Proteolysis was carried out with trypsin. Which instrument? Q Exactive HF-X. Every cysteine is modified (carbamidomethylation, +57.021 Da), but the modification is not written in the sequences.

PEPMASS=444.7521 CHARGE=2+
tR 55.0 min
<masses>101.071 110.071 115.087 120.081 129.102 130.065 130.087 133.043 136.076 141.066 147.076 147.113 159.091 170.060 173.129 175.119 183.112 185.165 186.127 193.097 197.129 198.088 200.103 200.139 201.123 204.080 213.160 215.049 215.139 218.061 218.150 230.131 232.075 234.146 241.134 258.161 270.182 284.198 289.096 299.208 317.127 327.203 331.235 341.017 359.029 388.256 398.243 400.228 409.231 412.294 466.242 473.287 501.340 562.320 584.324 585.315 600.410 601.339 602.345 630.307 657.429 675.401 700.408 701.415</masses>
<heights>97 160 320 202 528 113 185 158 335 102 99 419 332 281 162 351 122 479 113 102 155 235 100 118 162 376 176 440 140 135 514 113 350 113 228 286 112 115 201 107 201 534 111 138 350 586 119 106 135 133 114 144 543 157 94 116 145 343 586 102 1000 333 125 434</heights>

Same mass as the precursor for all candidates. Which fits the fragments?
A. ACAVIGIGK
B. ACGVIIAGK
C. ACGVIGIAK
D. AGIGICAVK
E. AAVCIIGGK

C. Ion matches (b and y): 4 for A, 8 for B, 10 for C, 2 for D and 2 for E.

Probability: 0.99
Assigned peaks:
- 657.429: y7
- 388.256: y4
- 501.340: y5
- 327.203: internal GVIG
- 129.102: y1-H2O
- 218.150: y2
- 147.113: y1
- 204.080: a2
- 232.075: b2
- 317.127: internal CGV
- 289.096: b3
- 130.087: y1-NH3
- 201.123: y2-NH3
- 133.043: immonium C(cam)
- 600.410: y6
- 409.231: y8²⁺
- 200.139: y2-H2O
- 284.198: internal IGI
- 270.182: internal GVI
- 331.235: y3